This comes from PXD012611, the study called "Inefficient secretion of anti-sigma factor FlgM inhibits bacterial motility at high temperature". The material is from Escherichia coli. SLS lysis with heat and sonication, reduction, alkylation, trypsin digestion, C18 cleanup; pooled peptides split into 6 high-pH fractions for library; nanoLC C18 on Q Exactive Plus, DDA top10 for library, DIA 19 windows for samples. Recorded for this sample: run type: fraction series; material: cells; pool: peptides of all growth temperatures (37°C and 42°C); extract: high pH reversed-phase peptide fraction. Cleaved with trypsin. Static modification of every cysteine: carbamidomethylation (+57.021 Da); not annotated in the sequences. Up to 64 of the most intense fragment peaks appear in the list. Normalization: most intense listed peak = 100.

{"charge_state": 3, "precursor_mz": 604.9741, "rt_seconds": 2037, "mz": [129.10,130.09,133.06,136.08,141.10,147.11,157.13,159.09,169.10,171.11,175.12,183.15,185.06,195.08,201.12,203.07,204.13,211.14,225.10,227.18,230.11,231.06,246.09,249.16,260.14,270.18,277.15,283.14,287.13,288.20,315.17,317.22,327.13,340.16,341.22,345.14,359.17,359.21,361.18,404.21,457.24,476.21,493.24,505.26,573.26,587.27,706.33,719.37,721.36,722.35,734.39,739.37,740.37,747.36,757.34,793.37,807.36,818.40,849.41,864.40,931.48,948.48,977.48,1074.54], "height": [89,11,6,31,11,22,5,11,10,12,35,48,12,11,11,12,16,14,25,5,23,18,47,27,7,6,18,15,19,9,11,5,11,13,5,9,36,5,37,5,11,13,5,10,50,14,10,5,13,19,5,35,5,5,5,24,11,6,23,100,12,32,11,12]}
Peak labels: 147.11 [y(1) +K] | 204.13 [y(2) +G] | 404.21 [y(4) +AE] | 505.26 [y(5) +T] | 706.33 [y(7) +NS] | 793.37 [y(8) +S] | 864.40 [y(9) +A] | 977.48 [y(10) +I] | 1074.54 [y(11) +P] | 230.11 [b(2) +TQ] | 287.13 [b(3) +G] | 457.24 [b(5) +LG] | 739.37 [b(8) +PAN] | 129.10 [y(1)-18] | 130.09 [y(1)-17] | 315.17 [y(3)-18] | 721.36 [b(8)-18] | 722.35 [b(8)-17] | 283.14 [int. PAN] | 340.16 [int. GPAN]
Plausible peptides:
1) TQGLGPANPIASNSTAEGK - 99%
Molecular formula: C75H125N23O29
Calculated mass: 1811.9014 Da
Precursor error: -0.5 ppm
Backbone bonds with an ion: 12 of 18
Protein: Probable lipoprotein YiaD (yiaD, P37665)
Organism: Escherichia coli
Observed mass: 1811.900 Da
Order not fixed by the main ion series: T1-Q2, L4-G5, P6-N8, N13-S14, A16-E17